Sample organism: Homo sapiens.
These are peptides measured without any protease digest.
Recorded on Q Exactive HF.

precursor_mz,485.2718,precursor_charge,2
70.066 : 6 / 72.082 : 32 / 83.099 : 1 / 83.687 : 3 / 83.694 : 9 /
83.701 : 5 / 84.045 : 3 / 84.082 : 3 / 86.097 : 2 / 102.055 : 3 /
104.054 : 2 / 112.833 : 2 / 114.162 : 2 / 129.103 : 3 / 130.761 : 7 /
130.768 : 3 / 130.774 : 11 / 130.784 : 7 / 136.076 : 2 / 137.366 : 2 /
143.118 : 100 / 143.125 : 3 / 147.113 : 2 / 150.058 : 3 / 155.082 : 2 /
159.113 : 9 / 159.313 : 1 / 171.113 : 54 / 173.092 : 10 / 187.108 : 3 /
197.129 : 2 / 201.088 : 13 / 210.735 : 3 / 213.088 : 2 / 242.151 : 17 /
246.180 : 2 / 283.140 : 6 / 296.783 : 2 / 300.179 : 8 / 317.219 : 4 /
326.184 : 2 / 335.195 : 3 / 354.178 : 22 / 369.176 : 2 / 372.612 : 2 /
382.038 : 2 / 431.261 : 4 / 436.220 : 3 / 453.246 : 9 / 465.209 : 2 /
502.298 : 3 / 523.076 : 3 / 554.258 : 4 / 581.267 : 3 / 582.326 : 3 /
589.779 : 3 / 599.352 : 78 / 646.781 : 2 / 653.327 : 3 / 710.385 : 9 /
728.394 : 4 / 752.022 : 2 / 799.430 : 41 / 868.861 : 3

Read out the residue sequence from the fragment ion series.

Precursor (2+) at m/z 485.2718: neutral mass 968.529 Da.

y series, C-terminal residue first, counted from water plus a proton (19.018):
y1 147.113: +128.095 = K
y2 246.180: +99.067 = V
y3 317.219: +71.039 = A
y4 431.261: +114.042 = N
y5 502.298: +71.037 = A
y6 599.352: +97.054 = P
y7 728.394: +129.042 = E
y8 799.430: +71.036 = A
Between the last y ion and the whole peptide (MH+): 170.11 = a gap that fits A + V, or G + L/I (order open)

We read the b series from the N-terminus, starting from a proton (1.007):
b2 171.113: +170.106 = a gap that fits A + V, or G + L/I (order open)
b3 242.151: +71.038 = A
b(n) 653.327: +411.176 = unidentified residues
MH+ minus water minus the last b ion: 298.20 = unidentified residues

Result: [170.106]AEPANAVK, incomplete where a mass is shown.

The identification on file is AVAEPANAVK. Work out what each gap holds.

170.106 Da is AV, whose residues add up to 170.106.
Total: 968.529 Da calculated, 968.529 Da from the precursor.

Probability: 99%
Labelled peaks: 147.113 [y1], 246.180 [y2], 317.219 [y3], 431.261 [y4], 502.298 [y5], 599.352 [y6], 300.179 [y6^2], 728.394 [y7], 799.430 [y8], 171.113 [b2], 242.151 [b3], 653.327 [b7], 129.103 [y1-H2O], 582.326 [y6-NH3], 710.385 [y7-H2O], 143.118 [a2], 173.092 [internal AE-CO], 201.088 [internal AE], 283.140 [internal PAN], 354.178 [internal PANA], 369.176 [internal AEPA], 453.246 [internal PANAV], 70.066 [Imm-P], 72.082 [Imm-V], 84.045 [Imm-E-H2O], 84.082 [Imm-K-NH3], 102.055 [Imm-E]